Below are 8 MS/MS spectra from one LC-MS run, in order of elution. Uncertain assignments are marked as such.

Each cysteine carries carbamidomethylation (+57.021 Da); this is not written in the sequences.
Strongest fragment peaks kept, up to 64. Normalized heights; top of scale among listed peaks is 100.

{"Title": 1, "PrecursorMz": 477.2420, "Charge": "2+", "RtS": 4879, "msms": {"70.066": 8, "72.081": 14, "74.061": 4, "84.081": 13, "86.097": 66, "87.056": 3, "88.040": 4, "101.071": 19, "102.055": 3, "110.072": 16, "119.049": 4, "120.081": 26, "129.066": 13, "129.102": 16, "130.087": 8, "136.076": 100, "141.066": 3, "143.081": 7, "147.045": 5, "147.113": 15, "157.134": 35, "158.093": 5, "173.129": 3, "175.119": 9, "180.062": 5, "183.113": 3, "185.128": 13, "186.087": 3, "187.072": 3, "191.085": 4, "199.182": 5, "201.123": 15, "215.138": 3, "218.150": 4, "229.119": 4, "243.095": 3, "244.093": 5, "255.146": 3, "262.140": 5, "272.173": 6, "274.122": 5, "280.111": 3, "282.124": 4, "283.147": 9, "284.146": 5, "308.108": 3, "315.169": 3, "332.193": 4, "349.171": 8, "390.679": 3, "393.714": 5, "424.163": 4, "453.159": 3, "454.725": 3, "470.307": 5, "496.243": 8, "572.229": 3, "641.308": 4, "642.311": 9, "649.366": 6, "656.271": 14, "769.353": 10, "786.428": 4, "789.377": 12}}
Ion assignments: 147.11 y1 +K | 262.14 y2 +D | 349.17 y3 +S | 496.24 y4 +F | 656.27 y5 +C | 769.35 y6 +I | 185.13 b2 +AL | 129.10 y1-18 | 130.09 y1-17 | 157.13 a2 | 84.08 immonium K-17 | 86.10 immonium L/I | 88.04 immonium D | 120.08 immonium F
Sequences that fit:
#1 ALICFSDK - firm, 99%
Calculated mass: 952.4688 Da; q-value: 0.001; Source protein: RRM domain-containing protein (hrpu-2, G4SPY0); Protein positions: 115-122; Taxon: Caenorhabditis elegans; Residues whose order the peaks leave open: A1-L2

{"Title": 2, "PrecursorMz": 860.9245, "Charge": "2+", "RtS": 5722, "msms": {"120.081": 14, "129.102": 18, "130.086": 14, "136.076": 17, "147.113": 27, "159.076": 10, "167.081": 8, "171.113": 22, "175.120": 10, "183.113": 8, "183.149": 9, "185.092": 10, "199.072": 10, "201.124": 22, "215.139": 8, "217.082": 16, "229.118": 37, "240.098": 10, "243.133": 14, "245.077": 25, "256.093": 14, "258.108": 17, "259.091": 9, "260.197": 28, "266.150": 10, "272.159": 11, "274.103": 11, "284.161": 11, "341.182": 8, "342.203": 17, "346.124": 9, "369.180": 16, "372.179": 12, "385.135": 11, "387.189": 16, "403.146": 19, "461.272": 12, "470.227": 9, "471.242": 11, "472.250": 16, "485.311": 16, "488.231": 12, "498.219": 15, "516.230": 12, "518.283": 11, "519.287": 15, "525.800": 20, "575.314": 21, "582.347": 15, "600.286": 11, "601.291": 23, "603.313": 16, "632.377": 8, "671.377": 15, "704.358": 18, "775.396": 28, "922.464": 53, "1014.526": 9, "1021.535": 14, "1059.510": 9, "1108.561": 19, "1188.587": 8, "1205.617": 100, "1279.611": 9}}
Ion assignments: 147.11 y1 +K | 260.20 y2 +I | 461.27 y4 +SN | 575.31 y5 +N | 704.36 y6 +E | 775.40 y7 +A | 922.46 y8 +F | 1021.54 y9 +V | 1108.56 y10 +S | 1205.62 y11 +P | 603.31 y11(2+) | 171.11 b2 +LG | 272.16 b3 +T | 387.19 b4 +D | 516.23 b5 +E | 129.10 y1-18 | 130.09 y1-17 | 1188.59 y11-17 | 369.18 b4-18 | 498.22 b5-18 | 159.08 int GT | 167.08 int PS-18 | 185.09 int PS | 199.07 int TD-18 | 217.08 int TD | 245.08 int DE | 256.09 int GTD-18 | 266.15 int PSV-18 | 274.10 int GTD | 284.16 int PSV | 346.12 int TDE | 403.15 int GTDE | 120.08 immonium F
Sequences that fit:
#1 LGTDEPSVFAENSNIK - firm, 99%
Calculated mass: 1719.8315 Da; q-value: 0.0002; Source protein: Non-specific lipid-transfer protein-like 2 (daf-22, G5EDP2); Protein positions: 256-271; Taxon: Caenorhabditis elegans; Residues whose order the peaks leave open: L1-G2, S13-N14

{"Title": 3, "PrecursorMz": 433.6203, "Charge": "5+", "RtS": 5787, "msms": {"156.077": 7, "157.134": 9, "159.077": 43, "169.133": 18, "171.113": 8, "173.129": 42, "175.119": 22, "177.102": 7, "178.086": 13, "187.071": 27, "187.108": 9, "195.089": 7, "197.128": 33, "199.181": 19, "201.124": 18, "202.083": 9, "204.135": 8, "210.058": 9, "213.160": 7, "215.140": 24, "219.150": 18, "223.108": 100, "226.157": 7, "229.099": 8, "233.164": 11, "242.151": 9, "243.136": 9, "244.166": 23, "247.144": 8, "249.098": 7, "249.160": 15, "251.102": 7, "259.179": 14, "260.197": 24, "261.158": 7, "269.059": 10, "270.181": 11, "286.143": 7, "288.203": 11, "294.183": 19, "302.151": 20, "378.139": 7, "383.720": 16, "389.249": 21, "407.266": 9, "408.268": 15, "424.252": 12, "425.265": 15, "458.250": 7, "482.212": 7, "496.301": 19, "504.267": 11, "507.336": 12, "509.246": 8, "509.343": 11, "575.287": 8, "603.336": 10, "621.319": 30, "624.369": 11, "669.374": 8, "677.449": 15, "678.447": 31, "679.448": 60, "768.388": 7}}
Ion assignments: 260.20 y2 +LK | 504.27 y4 +DE | 603.34 y5 +V | 251.10 b2 +SY | 223.11 a2
Sequences that fit:
#1 SYLEEHLGHSIASHVDELK - tentative, 60%
#2 something unlisted - tentative, 40%

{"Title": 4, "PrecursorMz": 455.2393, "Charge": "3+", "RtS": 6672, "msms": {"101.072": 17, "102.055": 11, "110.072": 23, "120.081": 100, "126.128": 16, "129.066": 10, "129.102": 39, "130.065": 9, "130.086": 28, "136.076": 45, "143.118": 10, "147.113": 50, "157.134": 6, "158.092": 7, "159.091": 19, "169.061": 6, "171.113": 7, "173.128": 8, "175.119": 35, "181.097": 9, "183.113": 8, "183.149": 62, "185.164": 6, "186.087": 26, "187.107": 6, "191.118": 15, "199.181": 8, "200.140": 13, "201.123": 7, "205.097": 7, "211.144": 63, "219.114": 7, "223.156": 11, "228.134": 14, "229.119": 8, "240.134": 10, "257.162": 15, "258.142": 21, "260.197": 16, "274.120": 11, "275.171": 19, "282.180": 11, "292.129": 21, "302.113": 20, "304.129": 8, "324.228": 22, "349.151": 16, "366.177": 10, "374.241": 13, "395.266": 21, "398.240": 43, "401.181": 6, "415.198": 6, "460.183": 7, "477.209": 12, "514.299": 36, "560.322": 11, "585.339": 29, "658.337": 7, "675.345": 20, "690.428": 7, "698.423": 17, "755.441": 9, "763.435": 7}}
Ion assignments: 147.11 y1 +K | 275.17 y2 +Q | 374.24 y3 +V | 560.32 y4 +W | 675.35 y5 +D | 186.09 b2 +AN | 349.15 b3 +Y | 477.21 b4 +Q | 129.10 y1-18 | 130.09 y1-17 | 257.16 y2-18 | 258.14 y2-17 | 169.06 b2-17 | 460.18 b4-17 | 158.09 a2 | 401.18 int DWV | 415.20 int IDW | 101.07 immonium Q | 136.08 immonium Y | 159.09 immonium W
Sequences that fit:
#1 ANYQVIDWVQK - firm, 99%
Calculated mass: 1362.6932 Da; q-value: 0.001; Source protein: Calponin homology domain-containing protein (chdp-1, P91027); Protein positions: 123-133; Taxon: Caenorhabditis elegans; Residues whose order the peaks leave open: A1-N2, V5-I6

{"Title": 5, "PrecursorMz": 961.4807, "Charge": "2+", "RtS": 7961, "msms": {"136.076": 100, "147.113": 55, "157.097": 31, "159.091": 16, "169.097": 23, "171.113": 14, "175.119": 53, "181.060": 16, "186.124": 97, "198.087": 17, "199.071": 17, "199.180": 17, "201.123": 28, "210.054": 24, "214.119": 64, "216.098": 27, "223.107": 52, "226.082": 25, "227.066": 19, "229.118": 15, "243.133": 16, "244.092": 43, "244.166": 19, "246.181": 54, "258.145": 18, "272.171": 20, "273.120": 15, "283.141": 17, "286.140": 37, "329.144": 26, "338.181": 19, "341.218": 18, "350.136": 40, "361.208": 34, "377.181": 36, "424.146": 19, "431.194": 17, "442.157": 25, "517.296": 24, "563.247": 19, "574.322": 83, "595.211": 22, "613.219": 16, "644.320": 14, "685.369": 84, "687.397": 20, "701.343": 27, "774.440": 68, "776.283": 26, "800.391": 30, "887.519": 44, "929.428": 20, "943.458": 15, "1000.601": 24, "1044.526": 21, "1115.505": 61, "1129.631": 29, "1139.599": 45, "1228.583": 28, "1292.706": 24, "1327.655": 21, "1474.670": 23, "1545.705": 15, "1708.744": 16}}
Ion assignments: 147.11 y1 +K | 246.18 y2 +V | 361.21 y3 +D | 517.30 y5 +GV | 574.32 y6 +G | 687.40 y7 +I | 774.44 y8 +S | 887.52 y9 +L | 1000.60 y10 +I | 1129.63 y11 +E | 1292.71 y12 +Y | 244.09 b2 +QD | 226.08 b2-18 | 227.07 b2-17 | 442.16 b4-17 | 613.22 b6-17 | 776.28 b7-17 | 216.10 a2 | 214.12 int GGV | 258.15 int SIG | 273.12 int NTG | 329.14 int GGVD | 136.08 immonium Y
Sequences that fit:
#1 QDNTGNYEILSIGGVDVK - firm, 99%
Calculated mass: 1920.9429 Da; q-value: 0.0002; Source protein: Methyltransferase domain-containing protein (metl-13, Q17539); Protein positions: 355-372; Taxon: Caenorhabditis elegans; Residues whose order the peaks leave open: Q1-D2, N3-N6, G14-V15

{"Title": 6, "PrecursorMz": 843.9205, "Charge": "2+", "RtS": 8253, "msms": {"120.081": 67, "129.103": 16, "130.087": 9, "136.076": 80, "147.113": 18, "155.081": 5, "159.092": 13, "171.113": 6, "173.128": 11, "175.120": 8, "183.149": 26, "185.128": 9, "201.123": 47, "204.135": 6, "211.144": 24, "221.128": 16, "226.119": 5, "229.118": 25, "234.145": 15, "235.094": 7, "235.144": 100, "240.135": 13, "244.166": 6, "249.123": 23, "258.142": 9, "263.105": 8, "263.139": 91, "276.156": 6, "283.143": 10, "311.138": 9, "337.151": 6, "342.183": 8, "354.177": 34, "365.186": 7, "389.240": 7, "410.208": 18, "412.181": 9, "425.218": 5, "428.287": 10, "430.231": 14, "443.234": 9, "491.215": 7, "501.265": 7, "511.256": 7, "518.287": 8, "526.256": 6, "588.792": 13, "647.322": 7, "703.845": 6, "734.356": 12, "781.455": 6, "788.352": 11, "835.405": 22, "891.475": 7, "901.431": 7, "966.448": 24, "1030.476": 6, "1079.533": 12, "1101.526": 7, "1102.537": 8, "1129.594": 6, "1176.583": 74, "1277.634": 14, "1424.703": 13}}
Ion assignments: 147.11 y1 +K | 276.16 y2 +E | 389.24 y3 +L | 518.29 y4 +E | 647.32 y5 +E | 734.36 y6 +S | 835.41 y7 +T | 966.45 y8 +M | 1079.53 y9 +L | 1176.58 y10 +P | 588.79 y10(2+) | 1277.63 y11 +T | 1424.70 y12 +F | 263.14 b2 +VY | 410.21 b3 +F | 511.26 b4 +T | 129.10 y1-18 | 130.09 y1-17 | 258.14 y2-18 | 703.85 y12-18(2+) | 235.14 a2 | 183.15 int PL-28 | 211.14 int PL | 221.13 int FT-28 | 249.12 int FT | 283.14 int YF-28 | 311.14 int YF | 342.18 int PLM | 443.23 int TPLM | 120.08 immonium F | 136.08 immonium Y
Sequences that fit:
#1 VYFTPLMTSEELEK - firm, 99%
Calculated mass: 1685.8222 Da; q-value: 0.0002; Residues whose order the peaks leave open: V1-Y2

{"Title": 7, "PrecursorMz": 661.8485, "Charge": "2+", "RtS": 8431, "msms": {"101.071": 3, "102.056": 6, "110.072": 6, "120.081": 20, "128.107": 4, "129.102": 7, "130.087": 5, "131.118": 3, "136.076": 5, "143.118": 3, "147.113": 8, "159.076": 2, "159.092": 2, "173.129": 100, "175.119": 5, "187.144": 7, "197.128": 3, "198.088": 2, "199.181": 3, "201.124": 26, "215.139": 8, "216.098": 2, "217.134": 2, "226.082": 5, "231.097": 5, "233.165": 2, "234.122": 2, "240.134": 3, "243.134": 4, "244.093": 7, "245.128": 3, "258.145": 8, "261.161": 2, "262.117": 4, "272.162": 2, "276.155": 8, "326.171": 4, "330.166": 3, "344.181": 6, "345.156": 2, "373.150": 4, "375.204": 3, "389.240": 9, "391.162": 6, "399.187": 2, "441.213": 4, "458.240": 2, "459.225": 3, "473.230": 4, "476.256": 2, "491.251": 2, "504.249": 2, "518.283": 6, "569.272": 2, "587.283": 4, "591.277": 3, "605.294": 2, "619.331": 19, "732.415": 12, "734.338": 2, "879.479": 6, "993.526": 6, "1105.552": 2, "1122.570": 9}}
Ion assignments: 147.11 y1 +K | 276.16 y2 +E | 389.24 y3 +I | 518.28 y4 +E | 619.33 y5 +T | 732.42 y6 +I | 879.48 y7 +F | 993.53 y8 +N | 1122.57 y9 +E | 201.12 b2 +SI | 330.17 b3 +E | 591.28 b5 +NF | 129.10 y1-18 | 130.09 y1-17 | 258.15 y2-18 | 1105.55 y9-17 | 173.13 a2 | 187.14 int IT-28 | 197.13 int IT-18 | 215.14 int IT | 216.10 int EN-28 | 226.08 int EN-18 | 231.10 int TE | 233.17 int FI-28 | 234.12 int NF-28 | 243.13 int IE | 244.09 int EN | 261.16 int FI | 262.12 int NF | 326.17 int ITE-18 | 344.18 int ITE | 373.15 int ENF-18 | 375.20 int NFI | 391.16 int ENF | 491.25 int FITE | 504.25 int IENF | 102.06 immonium E | 120.08 immonium F
Sequences that fit:
#1 SIENFITEIEK - firm, 99%
Calculated mass: 1321.6765 Da; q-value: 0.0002; Source protein: Protein containing ALS2cr12 (ALS2CR12) signature (pals-32, O16898); Protein positions: 342-352; Taxon: Caenorhabditis elegans; Residues whose order the peaks leave open: S1-I2

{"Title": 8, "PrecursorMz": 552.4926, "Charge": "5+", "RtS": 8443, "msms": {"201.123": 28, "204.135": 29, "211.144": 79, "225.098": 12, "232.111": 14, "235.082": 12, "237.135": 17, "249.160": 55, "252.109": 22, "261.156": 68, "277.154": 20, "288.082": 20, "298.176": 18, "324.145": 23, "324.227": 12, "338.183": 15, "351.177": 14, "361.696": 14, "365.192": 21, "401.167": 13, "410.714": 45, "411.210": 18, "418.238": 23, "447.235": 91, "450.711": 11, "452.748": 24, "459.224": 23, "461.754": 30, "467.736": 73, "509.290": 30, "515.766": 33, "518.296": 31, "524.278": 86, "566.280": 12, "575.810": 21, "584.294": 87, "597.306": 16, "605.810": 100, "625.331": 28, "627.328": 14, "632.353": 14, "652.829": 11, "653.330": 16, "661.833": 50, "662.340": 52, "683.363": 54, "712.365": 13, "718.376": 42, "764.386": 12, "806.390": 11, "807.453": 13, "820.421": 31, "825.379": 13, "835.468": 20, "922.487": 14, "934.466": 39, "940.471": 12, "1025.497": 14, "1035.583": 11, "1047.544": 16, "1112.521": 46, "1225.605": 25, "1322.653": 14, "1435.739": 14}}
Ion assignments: 204.14 y2 +GK | 261.16 y3 +G | 447.24 y4 +W | 584.29 y5 +H | 683.36 y6 +V | 820.42 y7 +H | 410.71 y7(2+) | 934.47 y8 +N | 467.74 y8(2+) | 1047.54 y9 +L | 524.28 y9(2+) | 605.81 y10(2+) +Y | 211.14 b2 +LP | 324.23 b3 +L | 835.47 b8 | 418.24 b8(2+) | 1035.58 b10 +LS | 518.30 b10(2+) | 632.35 b12(2+) +ID | 1435.74 b14 +GD | 718.38 b14(2+) | 459.22 y8-17(2+) | 515.77 y9-17(2+) | 509.29 b10-18(2+) | 201.12 int LS | 225.10 int SH | 237.14 int HV | 249.16 int LY-28 | 252.11 int NH | 277.15 int LY | 288.08 int DGD | 298.18 int PLS | 324.15 int HW | 338.18 int ISH | 351.18 int NHV | 365.19 int LNH | 401.17 int IDGD
Sequences that fit:
#1 LPLSSISHLSIDGDLYLNHVHWGGK - firm, 99%
Calculated mass: 2757.4238 Da; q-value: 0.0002; Source protein: 32 kDa beta-galactoside-binding lectin (lec-1, P36573); Protein positions: 122-146; Taxon: Caenorhabditis elegans; Residues whose order the peaks leave open: L1-P2, S4-H8, L9-S10, I11-D12, G13-D14, G24-K25

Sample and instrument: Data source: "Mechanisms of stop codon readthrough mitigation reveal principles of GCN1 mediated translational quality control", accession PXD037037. The study covers Caenorhabditis elegans and Homo sapiens. The digestion used trypsin. How were the spectra acquired? On Q Exactive HF, using HCD.